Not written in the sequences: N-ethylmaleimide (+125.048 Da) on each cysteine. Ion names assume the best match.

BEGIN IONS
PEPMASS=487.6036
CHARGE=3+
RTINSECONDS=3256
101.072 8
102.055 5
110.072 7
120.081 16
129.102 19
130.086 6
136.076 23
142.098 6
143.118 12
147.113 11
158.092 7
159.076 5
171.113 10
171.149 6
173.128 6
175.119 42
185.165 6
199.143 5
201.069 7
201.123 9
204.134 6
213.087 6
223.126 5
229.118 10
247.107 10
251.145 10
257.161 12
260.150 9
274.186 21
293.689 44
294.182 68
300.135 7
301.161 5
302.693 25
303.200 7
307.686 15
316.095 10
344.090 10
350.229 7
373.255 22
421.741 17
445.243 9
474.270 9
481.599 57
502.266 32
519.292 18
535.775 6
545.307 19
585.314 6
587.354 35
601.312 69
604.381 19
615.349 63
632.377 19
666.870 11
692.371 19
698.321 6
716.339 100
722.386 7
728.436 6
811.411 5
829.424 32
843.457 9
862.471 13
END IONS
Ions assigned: 101.07 is a1, 136.08 is Imm-Y, 143.12 is internal GI-28, 158.09 is y1-17, 171.11 is internal GI, 171.15 is internal VV-28, 175.12 is y1, 199.14 is internal VV, 201.12 is internal ID-28, 223.13 is b3-17(2+), 229.12 is internal ID, 251.15 is b4-18(2+), 257.16 is y2-17, 260.15 is b4(2+), 274.19 is y2, 301.16 is y4(2+), 307.69 is b5-18(2+), 316.10 is internal DC-28, 344.09 is internal DC, 373.26 is y3, 421.74 is b7-18(2+), 445.24 is b3-17, 481.60 is precursor-18(3+), 502.27 is b4-17, 519.29 is b4, 535.78 is b8-18(2+), 601.31 is y4, 604.38 is a5, 615.35 is b5-17, 632.38 is b5, 666.87 is y10(2+), 716.34 is y5, 728.44 is b6-17, 811.41 is y6-18, 829.42 is y6, 843.46 is b7-17
Peptide candidates:
1. QYK[Trimethyl]GIIDCVVR (85%)
Modified residues: trimethylation on K3
Chemical formula: C66H109N17O18S
Monoisotopic mass: 1459.7857 Da
Intensity explained: 65%
Backbone bonds with an ion: 8 of 10
Observed mass: 1459.789 Da
Order not shown by the fragments: Y2-G4

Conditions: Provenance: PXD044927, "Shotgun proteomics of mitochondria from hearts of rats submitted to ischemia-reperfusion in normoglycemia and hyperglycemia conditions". Organism(s): Rattus norvegicus. Study of how hyperglycemia affects heart sensitivity to ischemia-reperfusion. Isolated rat hearts were perfused ex vivo with normoglycemic or hyperglycemic Krebs-Henseleit buffer and submitted to ischemia-reperfusion, and cardiac mitochondria were analysed by label-free shotgun proteomics. Experimental condition: material: cardiac mitochondria; treatment: ex vivo ischemia-reperfusion; medium: hyperglycemic Krebs-Henseleit buffer. The proteins underwent trypsin digestion. The peptides were measured on Q Exactive HF.